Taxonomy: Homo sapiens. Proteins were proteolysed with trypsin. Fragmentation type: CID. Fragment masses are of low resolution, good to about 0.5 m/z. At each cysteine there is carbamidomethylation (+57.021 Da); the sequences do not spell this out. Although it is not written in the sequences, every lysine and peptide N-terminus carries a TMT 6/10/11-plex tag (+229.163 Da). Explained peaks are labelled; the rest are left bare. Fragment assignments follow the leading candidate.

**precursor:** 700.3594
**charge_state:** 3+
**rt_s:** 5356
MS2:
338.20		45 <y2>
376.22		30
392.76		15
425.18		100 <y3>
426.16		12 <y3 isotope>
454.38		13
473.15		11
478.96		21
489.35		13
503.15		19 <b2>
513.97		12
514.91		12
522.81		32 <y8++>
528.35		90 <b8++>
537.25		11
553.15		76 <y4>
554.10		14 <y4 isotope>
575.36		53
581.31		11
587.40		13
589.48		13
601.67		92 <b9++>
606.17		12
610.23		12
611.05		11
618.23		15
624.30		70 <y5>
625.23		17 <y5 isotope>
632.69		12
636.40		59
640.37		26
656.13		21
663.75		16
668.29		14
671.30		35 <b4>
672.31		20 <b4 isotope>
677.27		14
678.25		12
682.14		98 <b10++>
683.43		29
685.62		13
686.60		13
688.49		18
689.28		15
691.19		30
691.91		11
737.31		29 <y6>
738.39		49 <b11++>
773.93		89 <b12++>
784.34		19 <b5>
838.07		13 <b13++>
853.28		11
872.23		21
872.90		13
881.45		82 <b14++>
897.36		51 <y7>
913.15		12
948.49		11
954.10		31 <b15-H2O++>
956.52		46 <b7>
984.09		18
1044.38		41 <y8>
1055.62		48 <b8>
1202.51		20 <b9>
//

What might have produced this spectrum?
CLPALGDVFCIAQSYR, confident, 99%